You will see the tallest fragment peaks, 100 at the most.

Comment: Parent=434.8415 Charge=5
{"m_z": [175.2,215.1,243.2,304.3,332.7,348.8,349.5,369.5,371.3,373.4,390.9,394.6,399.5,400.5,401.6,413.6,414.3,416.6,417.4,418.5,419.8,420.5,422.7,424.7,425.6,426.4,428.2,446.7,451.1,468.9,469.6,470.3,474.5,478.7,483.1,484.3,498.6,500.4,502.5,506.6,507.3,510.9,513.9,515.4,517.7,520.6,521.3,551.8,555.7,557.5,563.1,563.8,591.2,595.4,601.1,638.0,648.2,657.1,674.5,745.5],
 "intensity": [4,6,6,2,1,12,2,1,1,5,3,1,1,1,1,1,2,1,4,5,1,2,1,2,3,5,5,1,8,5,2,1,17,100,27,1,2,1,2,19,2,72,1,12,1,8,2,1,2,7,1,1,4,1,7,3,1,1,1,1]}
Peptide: IEQLQHQLANHLALEKER
Certainty: high
Not ruled out: none
Monoisotopic mass: 2169.1654 Da
Precursor error: +2.6 ppm
Matched intensity: 5%
Bond coverage: 3 of 17
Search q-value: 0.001
Observed mass: 2169.171 Da
Residues whose order the peaks leave open: I1-E2, Q3-L12, A13-E17
Interpreted peaks: 175.2 is y1, 215.1 is a2, 243.2 is b2, 373.4 is y6²⁺

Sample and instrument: Species: Magallana gigas. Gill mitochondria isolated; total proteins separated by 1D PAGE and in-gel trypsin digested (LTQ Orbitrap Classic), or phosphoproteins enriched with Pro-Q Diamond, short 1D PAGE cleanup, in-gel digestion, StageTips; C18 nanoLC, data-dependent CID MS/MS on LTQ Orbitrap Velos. Experimental condition: material: gill mitochondria. For digestion, trypsin was used. Fragmentation: CID. Expect fragment mass errors of up to 0.5 m/z.